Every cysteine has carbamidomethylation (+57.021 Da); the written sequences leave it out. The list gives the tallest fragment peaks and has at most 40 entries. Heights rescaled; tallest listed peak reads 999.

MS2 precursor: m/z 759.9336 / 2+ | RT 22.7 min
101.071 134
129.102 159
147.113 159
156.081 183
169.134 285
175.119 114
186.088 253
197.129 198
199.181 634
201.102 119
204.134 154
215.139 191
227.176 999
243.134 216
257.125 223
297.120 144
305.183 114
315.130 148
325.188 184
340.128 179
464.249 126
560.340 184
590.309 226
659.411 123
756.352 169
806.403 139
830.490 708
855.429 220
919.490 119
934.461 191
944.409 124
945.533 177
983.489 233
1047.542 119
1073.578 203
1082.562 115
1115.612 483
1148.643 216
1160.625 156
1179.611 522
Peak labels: y1 +K at 147.113 | y7 at 855.429 | y8 +Q at 983.489 | y9 +V at 1082.562 | y10 +P at 1179.611 | y10^2+ at 590.309 | b2 +IL at 227.176 | y1-18 at 129.102 | y8-64 at 919.490 | y10-64 at 1115.612 | a2 at 199.181 | PVQ internal at 325.188 | immonium Q at 101.071
Call: ILIPVQTEFLAM[Oxidation]K, very high, 99%
PTMs: oxidation on M12
Calculated mass: 1517.8527 Da
Error: -0.1 ppm
Share of listed intensity explained: 45%
Backbone bonds with an ion: 6 of 12
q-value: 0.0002
From protein: ParA family protein (VC_2061, Q9KQD9)
Position in protein: 147-159
Taxon: Vibrio cholerae
Order not fixed by the main ion series: T7-M12

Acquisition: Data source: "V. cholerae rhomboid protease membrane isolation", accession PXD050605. Species: Vibrio cholerae O1 biovar El Tor str. N16961. Sample details: strain: N16961; material: membrane fraction; fraction: gel band 10. Proteins were cut into peptides with trypsin. Spectra were acquired on Orbitrap Fusion Lumos.